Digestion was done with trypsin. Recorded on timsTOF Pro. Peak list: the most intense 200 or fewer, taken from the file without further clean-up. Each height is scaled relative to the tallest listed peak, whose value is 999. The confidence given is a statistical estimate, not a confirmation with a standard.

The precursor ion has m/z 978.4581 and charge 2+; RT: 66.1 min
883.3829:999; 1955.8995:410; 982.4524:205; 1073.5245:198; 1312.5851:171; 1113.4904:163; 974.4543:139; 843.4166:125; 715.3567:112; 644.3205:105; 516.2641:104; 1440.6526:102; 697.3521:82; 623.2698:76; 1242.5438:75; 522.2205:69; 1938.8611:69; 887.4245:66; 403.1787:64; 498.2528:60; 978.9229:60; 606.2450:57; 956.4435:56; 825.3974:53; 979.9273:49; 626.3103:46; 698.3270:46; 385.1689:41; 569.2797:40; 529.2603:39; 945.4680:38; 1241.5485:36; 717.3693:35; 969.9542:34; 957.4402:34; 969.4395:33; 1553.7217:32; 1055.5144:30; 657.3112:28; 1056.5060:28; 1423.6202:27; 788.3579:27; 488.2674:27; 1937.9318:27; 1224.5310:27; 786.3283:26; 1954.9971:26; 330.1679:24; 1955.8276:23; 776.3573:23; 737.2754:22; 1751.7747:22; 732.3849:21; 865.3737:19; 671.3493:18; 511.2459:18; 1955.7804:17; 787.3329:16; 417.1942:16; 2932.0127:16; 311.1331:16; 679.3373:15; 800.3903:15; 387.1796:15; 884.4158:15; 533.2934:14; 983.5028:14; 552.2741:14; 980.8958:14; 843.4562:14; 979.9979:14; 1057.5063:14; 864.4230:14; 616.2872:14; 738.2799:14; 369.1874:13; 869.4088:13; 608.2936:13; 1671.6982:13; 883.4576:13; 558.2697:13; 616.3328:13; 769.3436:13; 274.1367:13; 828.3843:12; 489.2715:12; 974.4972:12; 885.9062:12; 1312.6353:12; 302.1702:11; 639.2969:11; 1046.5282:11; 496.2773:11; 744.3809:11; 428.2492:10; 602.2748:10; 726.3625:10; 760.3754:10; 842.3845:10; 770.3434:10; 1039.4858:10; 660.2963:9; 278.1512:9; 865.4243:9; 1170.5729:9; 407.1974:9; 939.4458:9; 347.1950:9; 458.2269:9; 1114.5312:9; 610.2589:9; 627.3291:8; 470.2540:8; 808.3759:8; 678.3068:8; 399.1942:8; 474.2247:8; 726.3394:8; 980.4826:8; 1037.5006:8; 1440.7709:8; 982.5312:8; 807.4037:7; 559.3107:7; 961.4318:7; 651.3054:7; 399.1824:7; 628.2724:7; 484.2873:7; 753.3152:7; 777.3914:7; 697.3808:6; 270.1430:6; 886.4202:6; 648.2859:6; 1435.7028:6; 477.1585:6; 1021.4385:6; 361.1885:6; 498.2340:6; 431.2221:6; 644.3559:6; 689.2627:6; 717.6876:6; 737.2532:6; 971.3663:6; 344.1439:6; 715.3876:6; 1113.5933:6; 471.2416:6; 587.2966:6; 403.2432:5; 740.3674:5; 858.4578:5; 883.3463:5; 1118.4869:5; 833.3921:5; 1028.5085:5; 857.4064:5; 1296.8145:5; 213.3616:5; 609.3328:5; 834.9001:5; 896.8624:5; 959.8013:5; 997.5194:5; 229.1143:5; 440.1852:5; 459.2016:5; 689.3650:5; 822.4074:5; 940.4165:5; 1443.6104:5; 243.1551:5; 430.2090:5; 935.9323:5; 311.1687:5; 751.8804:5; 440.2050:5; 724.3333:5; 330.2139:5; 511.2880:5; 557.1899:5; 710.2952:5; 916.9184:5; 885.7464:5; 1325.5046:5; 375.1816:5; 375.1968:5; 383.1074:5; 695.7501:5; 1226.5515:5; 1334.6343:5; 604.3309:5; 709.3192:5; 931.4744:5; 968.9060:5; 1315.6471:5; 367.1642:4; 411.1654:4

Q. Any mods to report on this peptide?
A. No, nothing to report.

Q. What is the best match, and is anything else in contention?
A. SVSELQAQMVPYTDEMK
ID confidence: 0.99
Competing matches: nothing close

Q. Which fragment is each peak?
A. 883.3829 (y7); 1955.8995 (precursor); 982.4524 (y8); 1073.5245 (b10); 1312.5851 (y11); 1113.4904 (y9); 974.4543 (b9); 843.4166 (b8); 715.3567 (b7); 644.3205 (b6); 516.2641 (b5); 1440.6526 (y12); 697.3521 (b7-H2O); 623.2698 (y5); 522.2205 (y4); 403.1787 (b4); 498.2528 (b5-H2O); 606.2450 (y5-NH3); 956.4435 (b9-H2O); 825.3974 (b8-H2O); 626.3103 (b6-H2O); 698.3270 (b7-NH3); 385.1689 (b4-H2O); 1241.5485 (y10); 969.9542 (precursor-NH3^2); 957.4402 (b9-H2O 13C); 969.4395 (precursor-H2O^2); 1553.7217 (y13); 1055.5144 (b10-H2O); 1423.6202 (y12-NH3); 488.2674 (a5); 1224.5310 (y10-NH3); 786.3283 (y6); 737.2754 (internal PYTDEM); 1751.7747 (y15-H2O); 865.3737 (y7-H2O); 787.3329 (y6 13C); 738.2799 (internal PYTDEM 13C); 274.1367 (b3); 489.2715 (a5 13C); 278.1512 (y2); 1170.5729 (b11); 407.1974 (y3); 648.2859 (y11-NH3^2); 459.2016 (internal QAQM); 430.2090 (internal AQMV); 1315.6471 (b12-H2O)